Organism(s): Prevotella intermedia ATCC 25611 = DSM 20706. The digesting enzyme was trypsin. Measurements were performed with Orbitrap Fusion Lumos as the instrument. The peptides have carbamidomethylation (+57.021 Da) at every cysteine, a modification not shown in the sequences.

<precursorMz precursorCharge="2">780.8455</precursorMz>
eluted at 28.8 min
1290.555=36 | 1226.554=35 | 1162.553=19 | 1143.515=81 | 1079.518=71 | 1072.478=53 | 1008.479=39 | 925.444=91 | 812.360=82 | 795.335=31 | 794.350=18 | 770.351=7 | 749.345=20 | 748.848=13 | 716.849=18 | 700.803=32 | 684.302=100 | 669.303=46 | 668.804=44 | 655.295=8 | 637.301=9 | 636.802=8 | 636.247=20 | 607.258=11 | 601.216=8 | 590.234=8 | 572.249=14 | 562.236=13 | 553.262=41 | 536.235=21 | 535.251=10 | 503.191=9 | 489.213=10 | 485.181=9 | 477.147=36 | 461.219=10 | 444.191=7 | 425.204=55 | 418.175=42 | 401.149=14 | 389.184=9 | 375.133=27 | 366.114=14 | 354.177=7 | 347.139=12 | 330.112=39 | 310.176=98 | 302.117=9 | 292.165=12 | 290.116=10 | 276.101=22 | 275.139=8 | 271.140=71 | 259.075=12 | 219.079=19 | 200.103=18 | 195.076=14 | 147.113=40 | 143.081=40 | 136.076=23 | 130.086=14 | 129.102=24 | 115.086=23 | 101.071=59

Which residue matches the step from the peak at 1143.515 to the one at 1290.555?
Observed 147.040, residue mass 147.035, matched to methionine (M) with oxidation.

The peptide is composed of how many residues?
It contains 13 residues.

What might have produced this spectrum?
{"AAQM[+15.9949]AM[+15.9949]IQMQDYK": "99%"}

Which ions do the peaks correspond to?
147.11: y1
310.18: y2
425.20: y3
553.26: y4
684.30: y5
812.36: y6
925.44: y7
1072.48: y8
1143.52: y9
1290.56: y10
143.08: b2
271.14: b3
418.18: b4
489.21: b5
636.25: b6
129.10: y1-H2O
130.09: y1-NH3
292.17: y2-H2O
535.25: y4-H2O
536.24: y4-NH3
794.35: y6-H2O
795.34: y6-NH3
1008.48: y8-CH4SO
1079.52: y9-CH4SO
1226.55: y10-CH4SO
700.80: y11-H2O++
354.18: b4-CH4SO
401.15: b4-NH3
572.25: b6-CH4SO
115.09: a2
461.22: a5
748.85: precursor-CH4SO++
200.10: internal-AQ
219.08: internal-M[+15.9949]A
276.10: internal-QM[+15.9949]
347.14: internal-AQM[+15.9949]
366.11: internal-M[+15.9949]AM[+15.9949]
375.13: internal-MQD
389.18: internal-M[+15.9949]IQ
503.19: internal-QMQD
101.07: imm(Q)
136.08: imm(Y)
749.35: precursor-CH4SO++ M+1

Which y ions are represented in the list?
y1, y2, y3, y4, y5, y6, y7, y8, y9 and y10.